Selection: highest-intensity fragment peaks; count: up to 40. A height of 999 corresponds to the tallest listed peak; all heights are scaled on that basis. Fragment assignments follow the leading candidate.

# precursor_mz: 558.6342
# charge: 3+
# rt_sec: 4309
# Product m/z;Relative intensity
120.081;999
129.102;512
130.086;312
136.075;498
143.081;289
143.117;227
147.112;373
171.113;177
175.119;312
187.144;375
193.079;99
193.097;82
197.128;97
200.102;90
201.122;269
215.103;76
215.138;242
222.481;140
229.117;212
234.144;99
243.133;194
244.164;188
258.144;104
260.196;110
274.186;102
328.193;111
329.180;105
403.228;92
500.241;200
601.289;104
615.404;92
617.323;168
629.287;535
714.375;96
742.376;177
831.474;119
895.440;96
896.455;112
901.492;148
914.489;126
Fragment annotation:
147.11 → y1 +K
260.20 → y2 +L
187.14 → y3++ +I
615.40 → y5 +LE
831.47 → y7 +TD
500.24 → b4
629.29 → b5 +E
742.38 → b6 +L
129.10 → y1-H2O
130.09 → y1-NH3
601.29 → a5
714.38 → a6
Assignment: ERVDELTTDLEILK (prob. 99%)
Monoisotopic mass: 1672.8883 Da
Mass error: -4.5 ppm
Intensity explained: 36%
Bond coverage: 8 of 13
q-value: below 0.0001
Protein: Dynactin subunit 1 (Dctn1, O08788)
Position in protein: 330-343
Residues the ladder does not order: E1-D4, T8-D9, L10-E11

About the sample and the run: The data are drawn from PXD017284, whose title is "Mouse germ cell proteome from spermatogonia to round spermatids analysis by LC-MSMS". The sample was obtained from Mus musculus. The protease here was trypsin. The spectra come from Q Exactive HF, and fragmentation was by HCD.